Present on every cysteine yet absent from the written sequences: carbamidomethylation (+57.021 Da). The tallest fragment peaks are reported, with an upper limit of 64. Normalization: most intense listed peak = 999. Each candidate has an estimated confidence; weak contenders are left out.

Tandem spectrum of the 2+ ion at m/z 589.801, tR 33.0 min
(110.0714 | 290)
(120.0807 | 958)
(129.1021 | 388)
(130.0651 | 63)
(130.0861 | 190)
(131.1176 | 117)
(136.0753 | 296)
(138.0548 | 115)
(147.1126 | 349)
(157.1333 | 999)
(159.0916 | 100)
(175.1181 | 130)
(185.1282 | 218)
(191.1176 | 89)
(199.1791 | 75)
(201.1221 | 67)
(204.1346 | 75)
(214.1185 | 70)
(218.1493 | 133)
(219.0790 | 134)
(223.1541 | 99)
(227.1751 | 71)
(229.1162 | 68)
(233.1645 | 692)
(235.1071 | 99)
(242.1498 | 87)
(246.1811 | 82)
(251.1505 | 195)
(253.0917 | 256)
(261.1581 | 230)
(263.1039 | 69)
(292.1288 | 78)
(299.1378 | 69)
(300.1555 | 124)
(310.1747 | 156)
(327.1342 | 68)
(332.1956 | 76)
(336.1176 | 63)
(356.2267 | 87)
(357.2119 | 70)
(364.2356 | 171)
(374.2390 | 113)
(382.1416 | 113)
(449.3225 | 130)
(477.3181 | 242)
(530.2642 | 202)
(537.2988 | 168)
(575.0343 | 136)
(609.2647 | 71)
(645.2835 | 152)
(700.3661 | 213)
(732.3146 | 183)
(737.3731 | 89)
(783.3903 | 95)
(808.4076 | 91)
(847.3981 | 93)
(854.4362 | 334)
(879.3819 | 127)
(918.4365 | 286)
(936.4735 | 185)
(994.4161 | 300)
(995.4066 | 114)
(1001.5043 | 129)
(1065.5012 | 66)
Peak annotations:
* 147.1126 = y1
* 246.1811 = y2
* 374.2390 = y3
* 537.2988 = y4
* 700.3661 = y5
* 847.3981 = y6
* 918.4365 = y7
* 1065.5012 = y8
* 261.1581 = b2
* 332.1956 = b3
* 129.1021 = y1-H2O
* 130.0861 = y1-NH3
* 356.2267 = y3-H2O
* 357.2119 = y3-NH3
* 854.4362 = y7-CH4SO
* 1001.5043 = y8-CH4SO
* 233.1645 = a2
* 382.1416 = int(AM(ox)Y)
* 120.0807 = immonium F
* 136.0753 = immonium Y
Peptide: IFAM(ox)YYQVK (secure, 99%)
Elemental formula: C57H83N11O14S | Calculated mass: 1177.5842 Da | Explained intensity: 43% | Order not fixed by the main ion series: none

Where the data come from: Proteolytic enzyme: trypsin. Run on Q Exactive, fragmented with HCD.